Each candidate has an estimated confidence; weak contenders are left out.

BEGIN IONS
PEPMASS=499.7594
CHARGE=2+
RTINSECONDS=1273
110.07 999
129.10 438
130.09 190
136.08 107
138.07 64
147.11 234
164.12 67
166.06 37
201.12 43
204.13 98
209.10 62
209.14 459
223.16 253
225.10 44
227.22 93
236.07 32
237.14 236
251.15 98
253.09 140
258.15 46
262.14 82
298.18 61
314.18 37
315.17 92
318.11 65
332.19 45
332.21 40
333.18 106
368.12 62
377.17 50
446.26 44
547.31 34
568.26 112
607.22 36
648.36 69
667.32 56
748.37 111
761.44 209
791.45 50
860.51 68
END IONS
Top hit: HIDMAVQGK
Confidence: 0.99
Other contenders: n/a
Modifications: none
Molecular formula: C42H71N13O13S
Matched intensity: 55%
From protein: Enhancer of mRNA-decapping protein 3 (edc3, Q502M5)
Residues: 141-149
Taxon: Danio rerio
Observed mass: 997.504 Da
Order not fixed by the main ion series: H1-I2, D3-A5
Labelled peaks: {"110.07": "imm. H", "129.10": "y1-18", "130.09": "y1-17", "147.11": "y1", "204.13": "y2", "223.16": "a2", "251.15": "b2", "314.18": "y3-18", "315.17": "y3-17", "318.11": "internal DMA", "332.19": "y3", "568.26": "b5", "667.32": "b6", "748.37": "y7"}

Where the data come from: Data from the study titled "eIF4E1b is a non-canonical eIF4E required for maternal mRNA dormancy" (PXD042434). The sample derives from Danio rerio. The digest was prepared with trypsin. For these spectra the fragmentation method was HCD.